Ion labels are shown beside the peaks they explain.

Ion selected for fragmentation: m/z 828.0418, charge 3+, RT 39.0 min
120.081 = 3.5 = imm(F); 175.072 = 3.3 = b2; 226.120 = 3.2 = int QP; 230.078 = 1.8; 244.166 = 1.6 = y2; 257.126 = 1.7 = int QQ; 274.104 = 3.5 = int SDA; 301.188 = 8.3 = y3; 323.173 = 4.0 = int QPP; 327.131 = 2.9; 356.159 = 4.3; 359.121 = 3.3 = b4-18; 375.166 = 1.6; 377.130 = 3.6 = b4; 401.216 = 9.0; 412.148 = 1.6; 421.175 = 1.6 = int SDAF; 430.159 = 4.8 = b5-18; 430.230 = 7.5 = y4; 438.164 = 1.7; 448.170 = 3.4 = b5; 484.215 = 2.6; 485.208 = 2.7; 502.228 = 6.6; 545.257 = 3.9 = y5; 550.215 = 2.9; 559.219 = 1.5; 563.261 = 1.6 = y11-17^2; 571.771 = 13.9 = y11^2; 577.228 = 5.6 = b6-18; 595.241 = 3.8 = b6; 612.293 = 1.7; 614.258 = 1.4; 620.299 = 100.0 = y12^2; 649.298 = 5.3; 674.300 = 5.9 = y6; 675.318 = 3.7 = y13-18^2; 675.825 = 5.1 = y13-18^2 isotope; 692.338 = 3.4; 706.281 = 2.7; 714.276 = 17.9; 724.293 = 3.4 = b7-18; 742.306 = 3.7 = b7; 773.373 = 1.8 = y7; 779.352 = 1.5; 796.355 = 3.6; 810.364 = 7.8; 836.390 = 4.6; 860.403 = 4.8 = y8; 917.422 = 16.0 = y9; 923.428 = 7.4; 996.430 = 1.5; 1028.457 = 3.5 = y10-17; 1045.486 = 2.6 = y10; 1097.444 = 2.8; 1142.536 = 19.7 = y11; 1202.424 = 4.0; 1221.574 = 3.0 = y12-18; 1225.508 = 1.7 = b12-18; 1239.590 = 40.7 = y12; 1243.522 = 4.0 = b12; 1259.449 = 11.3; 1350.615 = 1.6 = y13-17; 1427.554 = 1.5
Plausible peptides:
* SSSDAFFSGTQQPPQGSVEDEGPK, firm, 99%
Modifications: none | Monoisotopic mass: 2481.0932 Da | Error: +4.2 ppm | Matched intensity: 72% | Bonds covered: 16 of 23 | From protein: NHS-like protein 2 (NHSL2, Q5HYW2) | Protein positions: 954-977 | Protein's organism: Homo sapiens | Precursor neutral mass: 2481.104 Da

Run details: The analysed material came from Homo sapiens. Fragmentation technique: HCD.